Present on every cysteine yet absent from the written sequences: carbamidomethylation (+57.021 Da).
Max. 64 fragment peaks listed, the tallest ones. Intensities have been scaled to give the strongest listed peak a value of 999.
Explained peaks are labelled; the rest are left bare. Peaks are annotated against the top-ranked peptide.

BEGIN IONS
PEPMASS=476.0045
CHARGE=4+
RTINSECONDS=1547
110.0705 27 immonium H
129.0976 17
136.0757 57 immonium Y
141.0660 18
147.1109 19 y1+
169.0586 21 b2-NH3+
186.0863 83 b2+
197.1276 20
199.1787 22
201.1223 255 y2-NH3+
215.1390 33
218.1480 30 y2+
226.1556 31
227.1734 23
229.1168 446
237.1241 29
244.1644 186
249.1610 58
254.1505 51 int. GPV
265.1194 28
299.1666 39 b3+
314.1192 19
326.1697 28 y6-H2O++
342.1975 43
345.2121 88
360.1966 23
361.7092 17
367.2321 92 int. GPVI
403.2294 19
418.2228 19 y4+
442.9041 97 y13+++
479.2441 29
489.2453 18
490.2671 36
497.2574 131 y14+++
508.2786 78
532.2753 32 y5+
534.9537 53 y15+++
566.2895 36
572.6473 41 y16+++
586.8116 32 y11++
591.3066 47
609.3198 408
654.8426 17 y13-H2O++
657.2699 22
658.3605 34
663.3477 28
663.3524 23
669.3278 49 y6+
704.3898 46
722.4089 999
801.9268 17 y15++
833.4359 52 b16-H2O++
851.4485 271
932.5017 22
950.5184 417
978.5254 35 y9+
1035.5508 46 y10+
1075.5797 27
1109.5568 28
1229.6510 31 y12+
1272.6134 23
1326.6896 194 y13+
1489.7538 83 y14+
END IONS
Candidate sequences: {"ANIIYPGHGPVIHNAEAK": "99%"}
Elemental formula: C86H133N25O24; Intensity explained: 31%

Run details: Peptides were generated by digestion with trypsin.